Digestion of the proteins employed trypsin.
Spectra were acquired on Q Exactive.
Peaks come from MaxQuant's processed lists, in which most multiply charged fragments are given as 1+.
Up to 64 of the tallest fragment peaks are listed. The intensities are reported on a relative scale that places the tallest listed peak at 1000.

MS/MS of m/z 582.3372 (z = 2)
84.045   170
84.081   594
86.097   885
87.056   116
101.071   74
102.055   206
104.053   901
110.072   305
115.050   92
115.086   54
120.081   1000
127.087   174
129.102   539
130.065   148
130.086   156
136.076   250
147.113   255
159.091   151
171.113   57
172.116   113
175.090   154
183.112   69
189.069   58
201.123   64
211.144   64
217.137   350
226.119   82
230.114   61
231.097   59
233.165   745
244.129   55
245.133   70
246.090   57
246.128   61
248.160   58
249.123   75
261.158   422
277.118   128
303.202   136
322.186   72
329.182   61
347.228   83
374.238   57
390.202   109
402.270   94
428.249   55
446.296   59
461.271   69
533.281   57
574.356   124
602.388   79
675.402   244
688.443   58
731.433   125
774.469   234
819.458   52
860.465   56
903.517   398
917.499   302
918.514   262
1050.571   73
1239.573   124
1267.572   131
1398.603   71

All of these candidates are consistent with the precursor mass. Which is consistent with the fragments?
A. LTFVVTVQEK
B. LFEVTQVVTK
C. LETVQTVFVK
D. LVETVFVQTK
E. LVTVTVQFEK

Candidate B: LFEVTQVVTK. For the b and y ions, the match counts are 3 for A, 11 for B, 3 for C, 3 for D and 2 for E.

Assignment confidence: 99%
Assignments: immonium E-H2O (84.045), immonium K-NH3 (84.081), immonium L/I (86.097), immonium Q (101.071), immonium E (102.055), immonium F (120.081), y1-H2O (129.102), y1-NH3 (130.086), y1 (147.113), internal VT-H2O (183.112), internal VT (201.123), internal TQ (230.114), a2 (233.165), y2 (248.160), internal FE-CO (249.123), b2 (261.158), internal FE (277.118), internal VTQ (329.182), y3 (347.228), b3 (390.202), internal VTQV (428.249), y4 (446.296), y5 (574.356), y6 (675.402), y7 (774.469), y8 (903.517), y9 (1050.571)